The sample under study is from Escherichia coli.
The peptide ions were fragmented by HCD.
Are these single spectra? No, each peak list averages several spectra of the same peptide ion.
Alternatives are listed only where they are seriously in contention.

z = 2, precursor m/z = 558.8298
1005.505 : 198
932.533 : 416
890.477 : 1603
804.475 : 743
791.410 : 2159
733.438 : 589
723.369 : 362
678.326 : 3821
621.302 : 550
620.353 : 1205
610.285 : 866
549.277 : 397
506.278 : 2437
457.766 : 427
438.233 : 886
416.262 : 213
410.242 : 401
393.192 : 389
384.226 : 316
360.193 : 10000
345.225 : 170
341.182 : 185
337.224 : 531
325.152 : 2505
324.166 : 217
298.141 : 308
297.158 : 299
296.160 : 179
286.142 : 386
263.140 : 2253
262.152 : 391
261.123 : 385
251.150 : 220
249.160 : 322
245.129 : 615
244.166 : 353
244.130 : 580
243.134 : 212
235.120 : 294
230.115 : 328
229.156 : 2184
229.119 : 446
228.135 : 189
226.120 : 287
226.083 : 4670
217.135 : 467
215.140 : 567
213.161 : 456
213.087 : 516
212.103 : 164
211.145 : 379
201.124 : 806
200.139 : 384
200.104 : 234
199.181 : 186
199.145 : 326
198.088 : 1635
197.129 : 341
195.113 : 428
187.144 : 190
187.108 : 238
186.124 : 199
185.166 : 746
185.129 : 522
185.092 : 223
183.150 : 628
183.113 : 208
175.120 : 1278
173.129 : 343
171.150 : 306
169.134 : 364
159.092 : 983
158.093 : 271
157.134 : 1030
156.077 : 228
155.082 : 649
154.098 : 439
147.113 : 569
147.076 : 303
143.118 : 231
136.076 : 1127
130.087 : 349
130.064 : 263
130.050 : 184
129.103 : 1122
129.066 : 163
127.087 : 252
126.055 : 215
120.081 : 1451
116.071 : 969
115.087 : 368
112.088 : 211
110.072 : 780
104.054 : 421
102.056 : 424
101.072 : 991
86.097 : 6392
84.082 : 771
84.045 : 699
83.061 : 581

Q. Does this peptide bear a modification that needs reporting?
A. No modifications to list.

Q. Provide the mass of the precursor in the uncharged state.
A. Computed: 1115.645 Da. Method: (m/z − 1.00728) × 2.

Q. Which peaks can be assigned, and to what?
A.
175.120	y1+
345.225	y3+
416.262	y4+
620.353	y6+
733.438	y7+
804.475	y8+
932.533	y9+
185.129	b2+
384.226	b4+
158.093	y1-NH3+
296.160	b3-NH3+
157.134	a2+
84.045	immonium Q-NH3
86.097	immonium L/I
101.072	immonium Q
112.088	immonium R-NH3
120.081	immonium F

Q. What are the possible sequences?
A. AIQALGFAGLR - 99%

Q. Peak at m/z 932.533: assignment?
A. m/z 932.533 is assigned as y9+, that is, the last 9 residues (QALGFAGLR), charge 1+.

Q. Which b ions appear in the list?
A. b2 and b4.

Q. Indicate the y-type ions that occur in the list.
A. y1, y3, y4, y6, y7, y8 and y9.